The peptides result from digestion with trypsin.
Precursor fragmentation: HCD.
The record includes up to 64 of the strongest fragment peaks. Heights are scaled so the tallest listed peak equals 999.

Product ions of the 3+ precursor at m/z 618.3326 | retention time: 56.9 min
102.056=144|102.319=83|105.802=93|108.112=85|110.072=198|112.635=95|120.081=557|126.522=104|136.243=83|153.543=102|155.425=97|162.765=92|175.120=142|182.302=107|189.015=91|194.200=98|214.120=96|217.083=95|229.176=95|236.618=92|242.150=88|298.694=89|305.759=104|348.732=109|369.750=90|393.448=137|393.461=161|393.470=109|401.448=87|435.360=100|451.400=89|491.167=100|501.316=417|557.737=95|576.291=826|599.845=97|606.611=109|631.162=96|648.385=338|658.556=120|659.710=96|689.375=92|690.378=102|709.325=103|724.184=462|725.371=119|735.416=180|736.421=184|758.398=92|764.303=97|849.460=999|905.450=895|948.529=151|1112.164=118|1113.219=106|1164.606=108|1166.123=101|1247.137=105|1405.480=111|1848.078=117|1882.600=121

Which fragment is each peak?
175.12 y1 | 501.32 y4 | 648.39 y5 | 735.42 y6 | 849.46 y7 | 948.53 y8 | 1164.61 y10 | 576.29 b5 | 689.38 b6 | 905.45 b8 | 758.40 b7-H2O | 214.12 internal VN | 217.08 internal SQ(deam) | 120.08 imm F

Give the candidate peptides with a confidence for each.
RFGTNISQ(deam)VNSFVNLR 99%

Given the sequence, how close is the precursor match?
Computed m/z 618.3270, giving +9.1 ppm error.